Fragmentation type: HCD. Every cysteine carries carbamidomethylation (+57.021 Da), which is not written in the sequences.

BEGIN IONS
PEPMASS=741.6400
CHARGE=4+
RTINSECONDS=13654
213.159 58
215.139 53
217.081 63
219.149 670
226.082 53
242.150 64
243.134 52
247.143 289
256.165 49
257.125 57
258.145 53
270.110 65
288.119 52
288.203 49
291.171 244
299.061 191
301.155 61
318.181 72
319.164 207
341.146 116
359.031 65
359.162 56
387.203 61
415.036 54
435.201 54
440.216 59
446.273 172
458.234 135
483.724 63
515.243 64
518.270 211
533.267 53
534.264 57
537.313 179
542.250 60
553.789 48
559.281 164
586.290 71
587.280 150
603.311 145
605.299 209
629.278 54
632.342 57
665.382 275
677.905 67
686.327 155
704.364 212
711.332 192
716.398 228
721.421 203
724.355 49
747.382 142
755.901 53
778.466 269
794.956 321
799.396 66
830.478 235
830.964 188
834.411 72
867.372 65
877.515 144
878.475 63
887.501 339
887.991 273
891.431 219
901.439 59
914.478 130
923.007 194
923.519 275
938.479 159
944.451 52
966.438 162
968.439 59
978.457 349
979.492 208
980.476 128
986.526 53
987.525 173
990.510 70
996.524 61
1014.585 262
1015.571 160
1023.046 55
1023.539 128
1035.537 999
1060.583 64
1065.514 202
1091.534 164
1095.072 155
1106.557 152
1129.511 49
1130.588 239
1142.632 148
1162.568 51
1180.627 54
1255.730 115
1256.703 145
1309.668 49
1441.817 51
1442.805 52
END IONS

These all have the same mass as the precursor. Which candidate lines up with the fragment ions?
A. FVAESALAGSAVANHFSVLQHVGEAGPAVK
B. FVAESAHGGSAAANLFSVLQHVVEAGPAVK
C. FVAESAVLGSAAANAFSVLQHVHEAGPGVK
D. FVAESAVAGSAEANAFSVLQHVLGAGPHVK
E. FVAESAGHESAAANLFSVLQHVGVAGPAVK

The peptide is FVAESAVAGSAEANAFSVLQHVLGAGPHVK (D). Matching the b and y ions to the spectrum gives 4 for A, 5 for B, 6 for C, 23 for D and 4 for E.

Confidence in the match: 0.99
Peak assignments:
537.313: y5
665.382: y7
778.466: y8
877.515: y9
1014.585: y10
1142.632: y11
1255.730: y12
677.905: y13^2
1441.817: y14
721.421: y14^2
794.956: y15^2
830.478: y16^2
887.501: y17^2
923.007: y18^2
987.525: y19^2
1023.046: y20^2
1095.072: y22^2
1130.588: y23^2
247.143: b2
318.181: b3
534.264: b5
605.299: b6
704.364: b7
878.475: y17-H2O^2
587.280: b6-H2O
901.439: b10-H2O
219.149: a2
242.150: int AVA
257.125: int ANA
258.145: int SAV
270.110: int AES-H2O
288.119: int AES
1023.539: y20^2 13C